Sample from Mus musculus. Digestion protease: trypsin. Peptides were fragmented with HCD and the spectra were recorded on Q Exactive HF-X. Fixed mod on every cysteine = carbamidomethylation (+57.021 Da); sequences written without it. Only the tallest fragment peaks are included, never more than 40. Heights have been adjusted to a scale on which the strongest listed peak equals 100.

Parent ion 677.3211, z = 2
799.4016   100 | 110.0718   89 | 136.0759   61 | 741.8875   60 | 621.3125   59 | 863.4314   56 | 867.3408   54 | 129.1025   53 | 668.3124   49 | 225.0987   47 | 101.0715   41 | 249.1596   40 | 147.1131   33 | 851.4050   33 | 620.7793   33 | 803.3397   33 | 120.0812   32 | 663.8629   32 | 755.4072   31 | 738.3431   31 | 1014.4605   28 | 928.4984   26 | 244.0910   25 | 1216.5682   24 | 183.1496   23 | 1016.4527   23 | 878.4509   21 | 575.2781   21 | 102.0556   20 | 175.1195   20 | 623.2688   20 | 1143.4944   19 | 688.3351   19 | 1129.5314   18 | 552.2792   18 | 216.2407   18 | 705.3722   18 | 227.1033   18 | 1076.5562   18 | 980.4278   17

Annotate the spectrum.
147.1131: y1
668.3124: y5
1016.4527: y8
1129.5314: y9
1216.5682: y10
225.0987: b2
129.1025: y1-H2O
110.0718: Imm-H
120.0812: Imm-F

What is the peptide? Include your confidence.
HSLSFNDCFVK - highly likely

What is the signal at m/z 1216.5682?
The peak at m/z 1216.5682 is assigned to y10, which represents the last 10 residues (SLSFNDCFVK), charge 1+.

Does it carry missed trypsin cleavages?
No site was missed.